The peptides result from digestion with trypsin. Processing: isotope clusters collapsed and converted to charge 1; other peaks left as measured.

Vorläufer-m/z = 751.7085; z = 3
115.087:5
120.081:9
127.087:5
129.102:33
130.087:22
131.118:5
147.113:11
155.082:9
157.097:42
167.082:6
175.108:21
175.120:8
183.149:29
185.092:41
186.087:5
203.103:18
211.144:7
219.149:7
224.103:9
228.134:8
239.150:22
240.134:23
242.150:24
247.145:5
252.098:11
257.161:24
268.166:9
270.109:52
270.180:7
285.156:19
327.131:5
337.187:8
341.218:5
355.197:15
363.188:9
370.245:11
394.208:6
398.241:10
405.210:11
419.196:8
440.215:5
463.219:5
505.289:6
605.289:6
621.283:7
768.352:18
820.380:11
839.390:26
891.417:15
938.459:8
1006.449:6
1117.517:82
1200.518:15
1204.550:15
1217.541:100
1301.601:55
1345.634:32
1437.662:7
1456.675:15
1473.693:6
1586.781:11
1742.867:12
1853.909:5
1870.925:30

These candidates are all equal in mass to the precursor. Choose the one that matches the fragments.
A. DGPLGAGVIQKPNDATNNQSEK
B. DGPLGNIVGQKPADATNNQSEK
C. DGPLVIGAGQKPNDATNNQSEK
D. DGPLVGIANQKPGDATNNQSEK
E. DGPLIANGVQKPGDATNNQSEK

The peptide is DGPLGAGVIQKPNDATNNQSEK (A). b and y ions matched: 14 for A, 10 for B, 11 for C, 8 for D and 8 for E.

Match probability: 99%
Peak annotations: {"147.113": "y1", "363.188": "y3", "605.289": "y5", "820.380": "y7", "891.417": "y8", "1006.449": "y9", "1217.541": "y11", "1345.634": "y12", "1473.693": "y13", "1586.781": "y14", "1742.867": "y16", "1870.925": "y18", "270.109": "b3", "440.215": "b5", "129.102": "y1-18", "130.087": "y1-17", "1200.518": "y11-17", "1456.675": "y13-17", "1853.909": "y18-17", "252.098": "b3-18", "186.087": "internal GAG", "228.134": "internal AGV", "242.150": "internal LGA", "268.166": "internal GPL", "270.180": "internal GVI", "285.156": "internal GAGV", "327.131": "internal PND", "341.218": "internal VIQ", "370.245": "internal IQK", "398.241": "internal GVIQ"}